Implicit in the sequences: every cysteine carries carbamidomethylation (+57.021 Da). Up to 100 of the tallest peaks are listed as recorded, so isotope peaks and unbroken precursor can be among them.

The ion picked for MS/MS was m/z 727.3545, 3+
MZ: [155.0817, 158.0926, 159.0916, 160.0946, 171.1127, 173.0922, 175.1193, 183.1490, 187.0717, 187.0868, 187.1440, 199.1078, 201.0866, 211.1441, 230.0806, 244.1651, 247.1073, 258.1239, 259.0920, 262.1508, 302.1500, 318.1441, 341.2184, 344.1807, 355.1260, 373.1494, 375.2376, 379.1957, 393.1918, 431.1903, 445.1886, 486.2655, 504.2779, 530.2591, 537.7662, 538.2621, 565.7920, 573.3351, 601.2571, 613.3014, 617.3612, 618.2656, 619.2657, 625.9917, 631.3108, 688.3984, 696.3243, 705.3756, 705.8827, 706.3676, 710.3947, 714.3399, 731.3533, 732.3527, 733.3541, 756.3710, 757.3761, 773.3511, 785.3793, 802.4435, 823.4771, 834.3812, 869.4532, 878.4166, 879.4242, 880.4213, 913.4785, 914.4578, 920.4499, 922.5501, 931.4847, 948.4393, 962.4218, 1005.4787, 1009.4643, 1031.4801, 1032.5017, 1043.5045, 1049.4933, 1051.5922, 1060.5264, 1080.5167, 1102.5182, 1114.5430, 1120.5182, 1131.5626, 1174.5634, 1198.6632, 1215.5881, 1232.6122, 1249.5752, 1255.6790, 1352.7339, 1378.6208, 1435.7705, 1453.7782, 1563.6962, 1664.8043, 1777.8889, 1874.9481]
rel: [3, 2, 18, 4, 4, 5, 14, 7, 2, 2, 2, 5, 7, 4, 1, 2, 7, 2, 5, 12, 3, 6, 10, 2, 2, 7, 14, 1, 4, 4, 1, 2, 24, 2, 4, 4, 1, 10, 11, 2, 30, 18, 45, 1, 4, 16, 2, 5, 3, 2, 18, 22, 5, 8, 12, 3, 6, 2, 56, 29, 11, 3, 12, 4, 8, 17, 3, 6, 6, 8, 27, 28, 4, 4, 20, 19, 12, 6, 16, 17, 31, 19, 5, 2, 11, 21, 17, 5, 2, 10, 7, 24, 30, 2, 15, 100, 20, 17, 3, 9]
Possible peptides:
  DREAELAYTAEENALEISR: very high, 99%
Mass error: +1.1 ppm
Cleavages seen: 14 of 18
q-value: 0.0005
Observed mass: 2179.042 Da
Residues whose order the peaks leave open: D1-E5
Labelled peaks:
int(TA-H2O) 155.0817
y1-NH3 158.0926
int(TA) 173.0922
y1 175.1193
int(EA) 201.0866
int(EE) 259.0920
y2 262.1508
y3 375.2376
b7^2 393.1918
y4-H2O 486.2655
y4 504.2779
b5 601.2571
y5 617.3612
y6 688.3984
b6-H2O 696.3243
b6 714.3399
b14-H2O^2 773.3511
b7 785.3793
y7 802.4435
y8-H2O 913.4785
y8-NH3 914.4578
a8 920.4499
y8 931.4847
b8 948.4393
b9-H2O 1031.4801
y9-NH3 1043.5045
b9 1049.4933
y9 1060.5264
b10-H2O 1102.5182
y10-NH3 1114.5430
b10 1120.5182
y10 1131.5626
y11-NH3 1215.5881
y11 1232.6122
b11 1249.5752
b12 1378.6208
b14 1563.6962

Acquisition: The sample was prepared from Nematostella vectensis. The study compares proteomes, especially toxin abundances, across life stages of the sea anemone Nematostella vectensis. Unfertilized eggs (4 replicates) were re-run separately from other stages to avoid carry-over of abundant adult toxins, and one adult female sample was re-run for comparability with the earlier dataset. The proteins had been digested by trypsin. The instrument used was Q Exactive. Fragments with a clear isotope pattern were recalculated as singly charged ions.